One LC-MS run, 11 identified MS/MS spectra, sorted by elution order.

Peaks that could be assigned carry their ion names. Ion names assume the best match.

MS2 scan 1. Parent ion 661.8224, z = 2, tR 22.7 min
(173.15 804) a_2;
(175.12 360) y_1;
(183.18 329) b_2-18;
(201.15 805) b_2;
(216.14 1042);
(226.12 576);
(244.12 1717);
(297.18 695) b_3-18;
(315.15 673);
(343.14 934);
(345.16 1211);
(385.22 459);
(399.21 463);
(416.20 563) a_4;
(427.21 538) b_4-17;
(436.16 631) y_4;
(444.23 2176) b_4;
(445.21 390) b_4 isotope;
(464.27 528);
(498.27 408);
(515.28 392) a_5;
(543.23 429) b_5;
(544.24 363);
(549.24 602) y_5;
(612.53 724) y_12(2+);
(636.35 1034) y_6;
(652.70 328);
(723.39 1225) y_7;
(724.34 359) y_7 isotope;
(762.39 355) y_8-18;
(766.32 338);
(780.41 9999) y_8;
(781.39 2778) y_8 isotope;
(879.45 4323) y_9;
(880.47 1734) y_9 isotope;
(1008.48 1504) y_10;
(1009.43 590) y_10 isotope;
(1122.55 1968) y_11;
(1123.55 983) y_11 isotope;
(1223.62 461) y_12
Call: VTNEVGSSICSAR [0.90]
Taxon: Homo sapiens

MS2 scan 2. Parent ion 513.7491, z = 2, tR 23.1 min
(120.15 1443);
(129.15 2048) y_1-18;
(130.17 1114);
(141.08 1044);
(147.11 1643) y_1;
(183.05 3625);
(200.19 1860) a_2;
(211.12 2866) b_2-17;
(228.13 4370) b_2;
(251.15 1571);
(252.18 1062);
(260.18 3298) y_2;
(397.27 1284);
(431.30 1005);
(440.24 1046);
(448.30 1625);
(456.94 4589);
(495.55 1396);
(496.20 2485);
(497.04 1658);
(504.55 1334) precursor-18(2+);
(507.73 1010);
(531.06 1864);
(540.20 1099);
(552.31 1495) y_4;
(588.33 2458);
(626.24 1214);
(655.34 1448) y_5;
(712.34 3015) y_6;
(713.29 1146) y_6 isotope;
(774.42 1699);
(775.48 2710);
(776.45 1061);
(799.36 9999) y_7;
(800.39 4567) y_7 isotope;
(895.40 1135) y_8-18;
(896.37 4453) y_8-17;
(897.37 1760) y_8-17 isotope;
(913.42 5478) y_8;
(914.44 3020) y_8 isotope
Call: LNSGCYELK [0.90]
Taxon: Homo sapiens

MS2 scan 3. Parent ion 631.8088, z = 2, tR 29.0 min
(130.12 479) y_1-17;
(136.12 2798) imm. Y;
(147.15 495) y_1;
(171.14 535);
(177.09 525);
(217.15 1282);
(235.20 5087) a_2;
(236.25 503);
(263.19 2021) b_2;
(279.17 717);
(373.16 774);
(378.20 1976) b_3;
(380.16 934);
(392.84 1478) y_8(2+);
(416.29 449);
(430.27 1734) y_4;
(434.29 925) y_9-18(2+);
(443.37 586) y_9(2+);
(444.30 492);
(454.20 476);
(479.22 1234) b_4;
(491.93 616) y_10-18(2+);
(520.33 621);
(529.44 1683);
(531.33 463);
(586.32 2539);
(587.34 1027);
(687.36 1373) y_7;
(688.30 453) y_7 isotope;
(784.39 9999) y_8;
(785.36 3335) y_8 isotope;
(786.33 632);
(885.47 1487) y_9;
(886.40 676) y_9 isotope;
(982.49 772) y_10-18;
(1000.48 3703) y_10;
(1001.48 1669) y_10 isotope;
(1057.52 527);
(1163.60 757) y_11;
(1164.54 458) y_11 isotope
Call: VYDTPGPCPSVK [0.90]
Taxon: Homo sapiens

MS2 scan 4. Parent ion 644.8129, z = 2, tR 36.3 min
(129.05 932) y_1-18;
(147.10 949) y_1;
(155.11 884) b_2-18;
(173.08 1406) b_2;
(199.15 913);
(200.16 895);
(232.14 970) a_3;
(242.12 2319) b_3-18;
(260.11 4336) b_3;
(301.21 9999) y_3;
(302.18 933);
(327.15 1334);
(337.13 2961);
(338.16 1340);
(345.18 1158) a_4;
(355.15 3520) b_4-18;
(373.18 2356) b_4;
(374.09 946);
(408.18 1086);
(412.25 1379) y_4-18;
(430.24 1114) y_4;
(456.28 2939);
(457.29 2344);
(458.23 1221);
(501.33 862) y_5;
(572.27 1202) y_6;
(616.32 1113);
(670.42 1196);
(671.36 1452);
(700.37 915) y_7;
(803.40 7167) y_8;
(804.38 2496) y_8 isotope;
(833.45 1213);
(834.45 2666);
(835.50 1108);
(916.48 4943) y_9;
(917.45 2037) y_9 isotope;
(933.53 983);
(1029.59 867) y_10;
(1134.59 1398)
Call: DGSLICQAAEPGK [0.90]
Taxon: Homo sapiens

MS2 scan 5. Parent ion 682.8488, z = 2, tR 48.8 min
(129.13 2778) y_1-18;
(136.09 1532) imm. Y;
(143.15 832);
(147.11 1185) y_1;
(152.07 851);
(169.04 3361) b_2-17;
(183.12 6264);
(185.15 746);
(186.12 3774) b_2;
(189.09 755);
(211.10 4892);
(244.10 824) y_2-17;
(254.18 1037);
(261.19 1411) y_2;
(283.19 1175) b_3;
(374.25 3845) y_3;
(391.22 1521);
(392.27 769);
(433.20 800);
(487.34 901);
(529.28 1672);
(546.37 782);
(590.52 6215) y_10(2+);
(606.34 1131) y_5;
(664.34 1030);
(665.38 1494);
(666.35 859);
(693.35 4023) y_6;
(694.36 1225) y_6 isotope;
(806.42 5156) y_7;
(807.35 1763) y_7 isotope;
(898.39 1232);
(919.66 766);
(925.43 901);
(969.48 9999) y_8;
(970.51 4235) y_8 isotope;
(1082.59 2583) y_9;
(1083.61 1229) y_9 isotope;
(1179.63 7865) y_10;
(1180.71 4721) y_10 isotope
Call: GQPLYLSCELNK [0.90]
Taxon: Homo sapiens

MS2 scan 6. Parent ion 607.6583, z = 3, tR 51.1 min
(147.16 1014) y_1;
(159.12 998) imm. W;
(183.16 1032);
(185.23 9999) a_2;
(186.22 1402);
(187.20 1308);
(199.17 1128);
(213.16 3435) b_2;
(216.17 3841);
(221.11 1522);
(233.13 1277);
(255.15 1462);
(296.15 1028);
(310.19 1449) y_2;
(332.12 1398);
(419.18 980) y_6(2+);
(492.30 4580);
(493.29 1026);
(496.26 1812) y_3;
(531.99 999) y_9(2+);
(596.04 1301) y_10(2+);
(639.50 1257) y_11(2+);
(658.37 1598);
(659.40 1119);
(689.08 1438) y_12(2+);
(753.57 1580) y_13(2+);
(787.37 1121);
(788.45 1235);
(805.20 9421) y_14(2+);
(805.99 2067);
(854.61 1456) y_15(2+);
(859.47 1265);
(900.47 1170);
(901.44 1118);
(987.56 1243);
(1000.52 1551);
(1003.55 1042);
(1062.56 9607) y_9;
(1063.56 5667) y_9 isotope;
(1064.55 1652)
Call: LVCEVSKPGAEVIWYK [0.90]
Taxon: Homo sapiens

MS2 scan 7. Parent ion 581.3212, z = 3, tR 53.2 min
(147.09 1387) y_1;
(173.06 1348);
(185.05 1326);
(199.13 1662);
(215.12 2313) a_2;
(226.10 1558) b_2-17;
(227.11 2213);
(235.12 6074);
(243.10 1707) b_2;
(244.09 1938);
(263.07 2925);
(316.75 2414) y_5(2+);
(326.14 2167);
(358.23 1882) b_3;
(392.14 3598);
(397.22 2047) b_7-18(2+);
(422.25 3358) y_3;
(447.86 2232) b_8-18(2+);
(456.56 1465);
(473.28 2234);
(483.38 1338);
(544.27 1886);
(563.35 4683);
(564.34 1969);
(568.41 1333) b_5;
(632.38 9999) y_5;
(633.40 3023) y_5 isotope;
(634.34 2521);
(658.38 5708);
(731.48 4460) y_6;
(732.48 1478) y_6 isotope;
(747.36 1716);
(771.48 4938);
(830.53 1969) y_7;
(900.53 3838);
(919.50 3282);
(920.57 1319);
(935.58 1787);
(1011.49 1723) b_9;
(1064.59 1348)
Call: NKDPLNETVVPIFQK [0.99]
PTMs: none | Calculated monoisotopic mass: 1740.9410 Da | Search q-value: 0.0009 | Taxon: Homo sapiens | Order not shown by the fragments: N1-K2, P4-L5, N6-T8, P11-I12, F13-Q14

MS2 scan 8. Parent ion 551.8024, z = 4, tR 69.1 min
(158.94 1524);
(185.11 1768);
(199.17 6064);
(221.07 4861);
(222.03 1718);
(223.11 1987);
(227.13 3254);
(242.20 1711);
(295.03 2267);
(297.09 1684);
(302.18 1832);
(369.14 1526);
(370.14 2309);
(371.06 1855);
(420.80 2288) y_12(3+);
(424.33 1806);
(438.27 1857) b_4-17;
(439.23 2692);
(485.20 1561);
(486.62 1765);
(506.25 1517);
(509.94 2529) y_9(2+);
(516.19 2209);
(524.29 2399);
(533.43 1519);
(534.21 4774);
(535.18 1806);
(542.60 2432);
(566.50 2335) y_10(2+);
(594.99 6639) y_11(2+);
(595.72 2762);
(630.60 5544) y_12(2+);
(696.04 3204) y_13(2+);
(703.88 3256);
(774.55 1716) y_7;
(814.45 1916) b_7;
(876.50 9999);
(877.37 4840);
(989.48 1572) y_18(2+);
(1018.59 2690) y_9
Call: VKNLTEEMAGLDETIAKLTK [0.90]
PTMs: none | Calculated monoisotopic mass: 2203.1770 Da | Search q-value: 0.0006 | Order not shown by the fragments: V1-K2, N3-E7, D12-E13, T14-K20

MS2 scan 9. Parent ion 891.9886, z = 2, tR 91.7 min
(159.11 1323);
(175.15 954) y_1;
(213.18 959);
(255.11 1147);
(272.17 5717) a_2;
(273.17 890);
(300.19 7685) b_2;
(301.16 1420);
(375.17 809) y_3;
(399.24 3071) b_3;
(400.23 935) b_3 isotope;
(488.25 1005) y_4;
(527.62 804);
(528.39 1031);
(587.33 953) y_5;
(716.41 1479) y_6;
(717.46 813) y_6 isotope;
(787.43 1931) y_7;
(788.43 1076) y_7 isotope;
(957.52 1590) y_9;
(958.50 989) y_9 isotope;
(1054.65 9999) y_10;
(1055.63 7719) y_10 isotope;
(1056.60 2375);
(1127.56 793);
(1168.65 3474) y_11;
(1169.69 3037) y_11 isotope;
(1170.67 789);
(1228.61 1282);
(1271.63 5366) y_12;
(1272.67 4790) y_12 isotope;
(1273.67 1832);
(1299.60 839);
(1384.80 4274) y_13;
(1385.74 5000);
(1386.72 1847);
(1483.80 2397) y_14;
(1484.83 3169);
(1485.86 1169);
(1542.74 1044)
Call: WLVLCNPGLAEVIAER [0.90]
Taxon: Homo sapiens

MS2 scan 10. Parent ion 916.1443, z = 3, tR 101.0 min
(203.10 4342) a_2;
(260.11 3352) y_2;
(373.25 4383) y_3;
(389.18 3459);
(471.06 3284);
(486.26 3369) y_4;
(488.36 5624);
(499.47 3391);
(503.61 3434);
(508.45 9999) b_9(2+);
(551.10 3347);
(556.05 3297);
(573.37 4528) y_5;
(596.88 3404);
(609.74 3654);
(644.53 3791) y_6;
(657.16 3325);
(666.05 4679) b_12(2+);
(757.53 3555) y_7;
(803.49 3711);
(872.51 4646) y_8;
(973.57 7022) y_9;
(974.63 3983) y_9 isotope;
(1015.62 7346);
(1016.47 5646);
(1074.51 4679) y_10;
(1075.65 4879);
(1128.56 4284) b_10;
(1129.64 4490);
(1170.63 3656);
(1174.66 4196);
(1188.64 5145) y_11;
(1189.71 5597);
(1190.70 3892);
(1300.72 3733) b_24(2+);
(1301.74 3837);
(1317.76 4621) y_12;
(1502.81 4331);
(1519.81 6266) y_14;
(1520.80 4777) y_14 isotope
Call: DDKELQTNALVCVENTTDLASILIK [0.90]
Taxon: Homo sapiens

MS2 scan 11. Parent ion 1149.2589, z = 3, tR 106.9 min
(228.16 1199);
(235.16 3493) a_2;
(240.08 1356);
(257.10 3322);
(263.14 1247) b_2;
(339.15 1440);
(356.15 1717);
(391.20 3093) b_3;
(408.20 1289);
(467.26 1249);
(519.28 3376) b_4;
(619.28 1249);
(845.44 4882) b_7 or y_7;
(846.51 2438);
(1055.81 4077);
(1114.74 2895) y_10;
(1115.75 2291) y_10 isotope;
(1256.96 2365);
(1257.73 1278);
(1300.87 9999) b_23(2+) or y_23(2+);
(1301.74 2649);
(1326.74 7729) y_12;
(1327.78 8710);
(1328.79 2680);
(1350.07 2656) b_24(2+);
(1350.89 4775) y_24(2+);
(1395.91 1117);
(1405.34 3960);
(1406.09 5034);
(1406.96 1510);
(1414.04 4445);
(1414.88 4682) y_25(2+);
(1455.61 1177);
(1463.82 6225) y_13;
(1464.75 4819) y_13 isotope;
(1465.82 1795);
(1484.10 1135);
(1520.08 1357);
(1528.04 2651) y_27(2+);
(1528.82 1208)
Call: YVQQVQVSCFNELEVCIHPDGVIPVLTFLR [0.90]
Taxon: Homo sapiens

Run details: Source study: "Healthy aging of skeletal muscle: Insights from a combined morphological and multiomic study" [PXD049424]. The origin of the sample is Homo sapiens. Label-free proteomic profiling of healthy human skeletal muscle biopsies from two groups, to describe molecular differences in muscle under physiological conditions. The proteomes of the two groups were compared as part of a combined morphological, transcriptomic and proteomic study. The enzyme used for digestion was trypsin. Instrument: Orbitrap Fusion Lumos; fragmentation: HCD. MS2 resolution: low (0.5 m/z tolerance).